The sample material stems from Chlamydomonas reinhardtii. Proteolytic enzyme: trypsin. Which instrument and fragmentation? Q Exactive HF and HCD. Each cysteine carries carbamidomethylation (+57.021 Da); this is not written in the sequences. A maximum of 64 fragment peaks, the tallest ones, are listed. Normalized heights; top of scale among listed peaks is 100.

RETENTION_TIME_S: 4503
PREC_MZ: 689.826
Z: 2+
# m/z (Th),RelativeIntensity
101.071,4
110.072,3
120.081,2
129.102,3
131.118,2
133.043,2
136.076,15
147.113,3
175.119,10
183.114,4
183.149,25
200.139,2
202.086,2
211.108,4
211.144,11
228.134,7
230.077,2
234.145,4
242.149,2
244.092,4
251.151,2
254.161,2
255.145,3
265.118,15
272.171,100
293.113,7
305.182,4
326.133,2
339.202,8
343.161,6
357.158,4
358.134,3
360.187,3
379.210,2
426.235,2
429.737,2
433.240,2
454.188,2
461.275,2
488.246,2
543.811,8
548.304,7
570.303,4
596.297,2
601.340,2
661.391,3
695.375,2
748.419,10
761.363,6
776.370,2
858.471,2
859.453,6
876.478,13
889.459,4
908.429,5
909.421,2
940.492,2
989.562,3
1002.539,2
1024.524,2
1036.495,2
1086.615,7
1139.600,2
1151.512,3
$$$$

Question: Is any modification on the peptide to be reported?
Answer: No modification to report.

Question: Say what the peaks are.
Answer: 175.119 is y1 +R; 272.171 is y2 +P; 488.246 is y4 +TD; 761.363 is y6 +CI; 908.429 is y7 +F; 1036.495 is y8 +Q; 1151.512 is y9 +D; 228.134 is b2 +LN; 343.161 is b3 +D; 254.161 is y2-H2O; 255.145 is y2-NH3; 211.108 is b2-NH3; 326.133 is b3-NH3; 200.139 is a2; 230.077 is internal-ND; 244.092 is internal-DQ; 358.134 is internal-NDQ; 101.071 is imm(Q); 120.081 is imm(F); 133.043 is imm(C(cam))

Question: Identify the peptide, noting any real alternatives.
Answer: LNDQFCITDPR, probability 0.99
Likely interfering peptide: YEPIQSISGVASK, 2+, precursor 689.87. Ions: 147.113 is y1; 234.145 is y2; 293.113 is b2; 305.182 is y3; 461.275 is y5; 548.304 is y6; 661.391 is y7; 748.419 is y8; 876.478 is y9; 989.562 is y10; 1086.615 is y11